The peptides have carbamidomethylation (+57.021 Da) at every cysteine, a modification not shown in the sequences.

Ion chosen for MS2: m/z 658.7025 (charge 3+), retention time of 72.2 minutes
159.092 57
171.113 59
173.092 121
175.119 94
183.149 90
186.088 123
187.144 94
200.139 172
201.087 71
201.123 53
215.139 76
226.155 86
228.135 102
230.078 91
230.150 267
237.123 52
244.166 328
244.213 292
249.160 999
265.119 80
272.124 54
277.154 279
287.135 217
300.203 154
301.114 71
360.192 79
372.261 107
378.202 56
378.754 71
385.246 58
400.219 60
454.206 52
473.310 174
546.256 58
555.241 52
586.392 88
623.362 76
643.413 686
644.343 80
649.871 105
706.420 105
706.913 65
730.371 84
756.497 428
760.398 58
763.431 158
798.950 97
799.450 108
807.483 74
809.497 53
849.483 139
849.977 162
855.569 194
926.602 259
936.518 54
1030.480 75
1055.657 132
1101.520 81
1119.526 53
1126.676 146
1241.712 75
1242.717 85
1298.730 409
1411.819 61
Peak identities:
244.166 → y2+
372.261 → y3+
473.310 → y4+
586.392 → y5+
643.413 → y6+
756.497 → y7+
378.754 → y7++
855.569 → y8+
926.602 → y9+
1055.657 → y10+
1126.676 → y11+
1241.712 → y12+
1298.730 → y13+
649.871 → y13++
1411.819 → y14+
706.420 → y14++
763.431 → y15++
798.950 → y16++
849.483 → y17++
277.154 → b2+
378.202 → b3+
1119.526 → b11+
226.155 → y2-H2O+
360.192 → b3-H2O+
546.256 → b5-NH3+
1030.480 → b10-H2O+
1101.520 → b11-H2O+
249.160 → a2+
171.113 → int(LG)
173.092 → int(TA)
186.088 → int(AN)
187.144 → int(IT-CO)
200.139 → int(NL-CO)
201.087 → int(AE)
215.139 → int(IT)
228.135 → int(NL)
230.150 → int(TK)
237.123 → int(YT-CO)
265.119 → int(YT)
272.124 → int(AEA)
287.135 → int(TAN)
385.246 → int(LGIT)
400.219 → int(TANL)
799.450 → y16++ 13C
849.977 → y17++ 13C
1242.717 → y12+ 13C
Suggested sequence: LYTANLGDAEAVLGITKPK [very strong]
Elemental formula: C89H148N22O28 | Share of listed intensity explained: 83% | Bond coverage: 16 of 18 | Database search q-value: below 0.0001

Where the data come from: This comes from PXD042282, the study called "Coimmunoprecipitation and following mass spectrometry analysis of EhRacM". The analysed material came from Entamoeba histolytica HM-1:IMSS. Recorded for this sample: strain: HM-1:IMSS; material: trophozoites; genotype: empty vector (pEhEx-HA mock); treatment: DSP crosslinking; medium: BIS medium; extract: anti-HA co-immunoprecipitation eluate. The digest was prepared with trypsin. Acquired on Orbitrap Fusion Lumos.